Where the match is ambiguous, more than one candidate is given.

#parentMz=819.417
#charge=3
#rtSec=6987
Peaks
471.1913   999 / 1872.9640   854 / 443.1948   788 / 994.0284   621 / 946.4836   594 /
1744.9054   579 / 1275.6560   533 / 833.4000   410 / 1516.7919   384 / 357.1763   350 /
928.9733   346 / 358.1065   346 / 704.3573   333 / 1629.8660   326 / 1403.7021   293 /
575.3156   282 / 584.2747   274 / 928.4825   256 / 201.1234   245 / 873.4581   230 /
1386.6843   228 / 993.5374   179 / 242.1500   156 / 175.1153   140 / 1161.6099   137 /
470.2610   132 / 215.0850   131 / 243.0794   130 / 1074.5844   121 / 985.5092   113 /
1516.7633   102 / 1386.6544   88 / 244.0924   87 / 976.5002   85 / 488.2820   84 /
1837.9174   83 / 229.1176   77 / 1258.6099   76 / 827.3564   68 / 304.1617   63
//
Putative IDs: {"C[Pyro-carbamidomethyl]VDILQDILQNSKLEESAIER": "likely"}
Neutral mass: 2455.229 Da
Ions assigned: int DI-CO 201.1234; a2 215.0850; int DI 229.1176; int LQ 242.1500; b2 243.0794; int QD 244.0924; y2 304.1617; int LQD 357.1763; b3 358.1065; a4 443.1948; int DILQ 470.2610; b4 471.1913; y4 488.2820; y5 575.3156; b5 584.2747; y6 704.3573; b7 827.3564; y7 833.4000; y8 946.4836; y17²⁺ 993.5374; y9 1074.5844; y10 1161.6099; y11 1275.6560; y12-NH3 1386.6843; y12 1403.7021; y13 1516.7919; y14 1629.8660; y15 1744.9054; y16 1872.9640

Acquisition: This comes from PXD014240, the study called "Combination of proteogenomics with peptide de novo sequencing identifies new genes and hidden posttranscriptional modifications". The sample derives from Sordaria macrospora. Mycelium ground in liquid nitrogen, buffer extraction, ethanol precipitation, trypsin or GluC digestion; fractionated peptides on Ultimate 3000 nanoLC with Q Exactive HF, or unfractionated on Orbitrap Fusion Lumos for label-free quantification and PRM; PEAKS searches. Sample conditions: strain: R19027 (wild type); genotype: wild type; genome: PRJNA391581; material: mycelium; time: 7 days; medium: BMM liquid medium; method: trypsin digestion, pH 8. Peptides were generated by digestion with trypsin.